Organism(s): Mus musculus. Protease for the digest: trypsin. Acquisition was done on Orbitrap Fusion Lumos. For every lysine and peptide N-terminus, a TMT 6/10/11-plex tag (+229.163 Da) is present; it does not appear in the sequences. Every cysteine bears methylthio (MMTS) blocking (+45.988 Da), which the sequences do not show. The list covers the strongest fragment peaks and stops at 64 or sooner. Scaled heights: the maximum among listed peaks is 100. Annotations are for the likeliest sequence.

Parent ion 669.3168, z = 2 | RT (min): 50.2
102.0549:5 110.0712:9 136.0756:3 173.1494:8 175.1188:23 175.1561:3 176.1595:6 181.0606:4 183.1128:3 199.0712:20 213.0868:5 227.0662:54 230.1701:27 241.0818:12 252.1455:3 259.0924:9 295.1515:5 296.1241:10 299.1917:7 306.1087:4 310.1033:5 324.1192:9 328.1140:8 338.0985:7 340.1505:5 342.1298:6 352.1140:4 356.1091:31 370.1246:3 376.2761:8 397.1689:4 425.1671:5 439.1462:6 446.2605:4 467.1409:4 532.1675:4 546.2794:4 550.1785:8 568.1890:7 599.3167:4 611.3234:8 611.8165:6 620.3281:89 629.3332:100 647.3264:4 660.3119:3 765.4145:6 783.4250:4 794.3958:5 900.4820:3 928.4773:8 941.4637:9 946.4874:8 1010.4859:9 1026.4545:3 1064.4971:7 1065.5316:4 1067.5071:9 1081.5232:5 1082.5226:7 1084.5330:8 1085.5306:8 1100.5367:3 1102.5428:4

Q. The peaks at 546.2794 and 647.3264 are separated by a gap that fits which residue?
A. The step is 101.0470; threonine (T) has residue mass 101.0477 and matches it.

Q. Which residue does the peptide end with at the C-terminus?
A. Arginine, symbol R.

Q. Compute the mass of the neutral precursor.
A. Using (m/z − 1.00728) × 2, the mass is 1336.619 Da.

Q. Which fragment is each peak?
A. 175.12 (y1+) | 546.28 (y4+) | 647.33 (y5+) | 794.40 (y6+) | 941.46 (y7+) | 397.17 (b1+) | 1026.45 (b6+) | 295.15 (y2-NH3+) | 446.26 (b2-H3PO4+) | 765.41 (b5-H3PO4+) | 928.48 (b6-H3PO4+) | 1065.53 (b7-H3PO4+) | 620.33 (prec-H3PO4++) | 660.31 (prec-H2O++) | 110.07 (immonium H) | 136.08 (immonium Y) | 230.17 (intact tag)

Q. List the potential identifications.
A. S[+79.9663]FFTAYHR (0.99)

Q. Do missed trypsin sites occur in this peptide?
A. Count: 0.

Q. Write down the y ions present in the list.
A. y1, y4, y5, y6 and y7.

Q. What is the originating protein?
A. Fructosamine-3-kinase (Fn3k, Q9ER35), residues 258 to 265.

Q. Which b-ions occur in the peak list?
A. b1 and b6.